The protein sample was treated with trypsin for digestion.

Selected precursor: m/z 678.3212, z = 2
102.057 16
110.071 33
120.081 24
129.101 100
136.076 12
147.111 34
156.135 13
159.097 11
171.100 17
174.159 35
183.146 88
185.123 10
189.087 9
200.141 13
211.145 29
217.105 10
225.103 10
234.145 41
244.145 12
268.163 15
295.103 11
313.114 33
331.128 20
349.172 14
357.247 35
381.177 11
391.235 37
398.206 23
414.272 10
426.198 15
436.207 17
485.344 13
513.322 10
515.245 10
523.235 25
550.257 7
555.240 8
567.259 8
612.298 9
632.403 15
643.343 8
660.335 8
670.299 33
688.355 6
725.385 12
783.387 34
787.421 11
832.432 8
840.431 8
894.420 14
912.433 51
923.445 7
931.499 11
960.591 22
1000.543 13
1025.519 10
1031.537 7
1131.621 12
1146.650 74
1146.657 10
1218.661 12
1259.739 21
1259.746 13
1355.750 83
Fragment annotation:
147.111  y1
234.145  y2
349.172  y3
436.207  y4
523.235  y5
670.299  y6
783.387  y7
912.433  y8
1025.519  y9
331.128  b3
129.101  y1-H2O
894.420  y8-H2O
313.114  b3-H2O
426.198  b4-H2O
555.240  b5-H2O
102.057  a1
189.087  a2
120.081  imm F
Likeliest peptide: ESNIELFSSN[Deamidated]SK
Reliability: confident, 99%
Modifications: deamidation on N10
Monoisotopic mass: 1354.6252 Da
Precursor mass error: +1.9 ppm
Share of listed intensity explained: 37%
Bond coverage: 9 of 11
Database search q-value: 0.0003
Measured neutral mass: 1354.628 Da
Order taken from the database: E1-N3